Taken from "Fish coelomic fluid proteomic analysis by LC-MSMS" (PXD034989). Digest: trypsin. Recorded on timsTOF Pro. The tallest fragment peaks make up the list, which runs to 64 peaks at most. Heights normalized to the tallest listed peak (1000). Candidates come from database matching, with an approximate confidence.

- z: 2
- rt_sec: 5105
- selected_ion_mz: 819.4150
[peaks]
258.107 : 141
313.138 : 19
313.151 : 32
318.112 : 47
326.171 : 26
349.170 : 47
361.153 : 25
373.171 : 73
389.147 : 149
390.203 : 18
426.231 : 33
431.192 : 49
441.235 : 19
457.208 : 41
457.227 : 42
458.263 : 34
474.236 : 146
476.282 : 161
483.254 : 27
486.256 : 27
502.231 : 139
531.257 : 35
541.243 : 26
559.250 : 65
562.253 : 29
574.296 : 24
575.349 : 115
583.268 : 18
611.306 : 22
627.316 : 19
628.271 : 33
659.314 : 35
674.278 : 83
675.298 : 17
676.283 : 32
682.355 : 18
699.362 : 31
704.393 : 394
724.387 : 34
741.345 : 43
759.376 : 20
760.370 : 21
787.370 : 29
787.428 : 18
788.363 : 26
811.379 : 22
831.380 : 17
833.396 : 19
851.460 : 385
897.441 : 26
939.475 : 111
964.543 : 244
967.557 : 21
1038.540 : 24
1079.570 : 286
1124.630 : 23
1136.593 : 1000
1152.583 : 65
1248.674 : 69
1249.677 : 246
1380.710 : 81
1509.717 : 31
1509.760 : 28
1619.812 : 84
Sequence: AGEMLGDLFEVSTIR, probability 0.99
Modifications: none; Monoisotopic mass: 1636.8131 Da; Error: +1.5 ppm; Bond coverage: 10 of 14
Annotation:
m/z 258.107: b3+
m/z 318.112: int. GEM
m/z 361.153: a4+
m/z 389.147: b4+
m/z 390.203: int. LFE
m/z 426.231: y7++
m/z 431.192: int. GEML
m/z 474.236: a5+
m/z 476.282: y4+
m/z 502.231: b5+
m/z 531.257: a6+
m/z 541.243: b6-H2O+
m/z 559.250: b6+
m/z 575.349: y5+
m/z 674.278: b7+
m/z 682.355: y12-NH3++
m/z 704.393: y6+
m/z 787.370: b8+
m/z 851.460: y7+
m/z 964.543: y8+
m/z 1079.570: y9+
m/z 1136.593: y10+
m/z 1249.677: y11+
m/z 1380.710: y12+
m/z 1509.760: y13+
Probably mixed in: TGVDINVGSALYVSDK [z=2] - y3+ 349.170, b4+ 373.171, b5+ 486.256, y5+ 611.306, b7+ 699.362, y6+ 724.387, y9+ 939.475, y10+ 1038.540, y11+ 1152.583